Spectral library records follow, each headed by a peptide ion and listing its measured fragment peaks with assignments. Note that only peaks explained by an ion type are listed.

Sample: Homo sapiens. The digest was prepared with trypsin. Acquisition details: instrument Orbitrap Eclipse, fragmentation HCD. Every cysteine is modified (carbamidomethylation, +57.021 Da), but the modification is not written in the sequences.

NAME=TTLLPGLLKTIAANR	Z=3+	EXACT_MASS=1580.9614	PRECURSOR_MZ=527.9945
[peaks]
155.081 (4)(int. PG) 175.108 (16)(a2) 185.092 (8)(b2-H2O) 187.144 (4)(int. TL-CO) 199.180 (6)(int. LL-CO) 203.103 (13)(b2)
215.139 (4)(int. TL) 227.176 (2)(int. LL) 242.186 (2)(int. LK) 268.166 (13)(int. LPG) 298.177 (18)(b3-H2O) 316.187 (6)(b3)
360.199 (2)(y3) 381.250 (8)(int. LLPG) 387.236 (2)(y7²⁺) 401.277 (1)(a4) 429.272 (1)(b4) 431.237 (8)(y4)
500.321 (2)(y9²⁺) 509.346 (4)(int. PGLLK) 544.321 (6)(y5) 568.352 (4)(y11-H2O²⁺) 568.850 (5)(y11-NH3²⁺) 577.358 (100)(y11²⁺)
610.393 (1)(int. PGLLKT) 624.894 (2)(y12-H2O²⁺) 627.358 (1)(y6-H2O) 633.900 (22)(y12²⁺) 645.369 (23)(y6) 690.442 (15)(y13²⁺)
740.966 (3)(y14²⁺) 773.464 (17)(y7) 886.547 (10)(y8) 999.632 (1)(y9) 1056.652 (4)(y10) 1153.704 (12)(y11)
Assignment confidence: near certain, 99%

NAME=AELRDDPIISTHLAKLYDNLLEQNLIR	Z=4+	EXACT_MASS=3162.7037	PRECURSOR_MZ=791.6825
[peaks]
110.071 (8)(imm(H)) 136.075 (21)(imm(Y)) 175.119 (18)(y1) 200.140 (7)(int. AK) 288.204 (13)(y2) 399.191 (9)(b7²⁺)
515.330 (15)(y4) 643.389 (37)(y5) 684.692 (11)(b18³⁺) 685.378 (8)(y17³⁺) 700.328 (22)(b6) 722.394 (8)(b13-H2O²⁺)
731.387 (11)(b13²⁺) 731.890 (13)(b13²⁺+i) 754.418 (15)(y6-H2O) 766.910 (18)(b14²⁺) 772.433 (100)(y6) 787.428 (15)(parent-NH3⁴⁺)
787.684 (11)(parent-NH3⁴⁺+i) 797.376 (9)(b7) 885.520 (81)(y7) 910.466 (32)(b8) 1026.544 (10)(b18²⁺) 1083.566 (14)(b19²⁺)
1112.636 (12)(y9) 1211.642 (11)(b11)
Assignment confidence: near certain, 99%

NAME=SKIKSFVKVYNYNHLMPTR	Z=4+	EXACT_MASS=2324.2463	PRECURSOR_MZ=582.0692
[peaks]
110.071 (41)(imm(H)) 136.075 (28)(imm(Y)) 175.119 (26)(y1) 216.135 (38)(b2) 329.220 (24)(b3) 373.221 (79)(y3)
377.706 (25)(y6²⁺) 504.262 (100)(y4) 512.599 (22)(y12³⁺) 560.311 (20)(y18⁴⁺) 570.312 (33)(b14³⁺) 573.287 (22)(y9²⁺)
577.812 (25)(parent-NH3⁴⁺) 578.063 (25)(parent-NH3⁴⁺+i) 608.006 (15)(b15³⁺) 617.347 (67)(y5) 623.654 (24)(y15³⁺) 654.816 (59)(y10²⁺)
666.354 (42)(y16³⁺) 704.051 (54)(y17³⁺) 754.414 (21)(y6) 768.394 (20)(y12²⁺) 768.899 (30)(y12²⁺+i) 786.434 (38)(b13²⁺)
790.486 (39)(b7) 854.966 (27)(b14²⁺) 855.465 (35)(b14²⁺+i) 934.984 (24)(y15²⁺)
Assignment confidence: near certain, 99%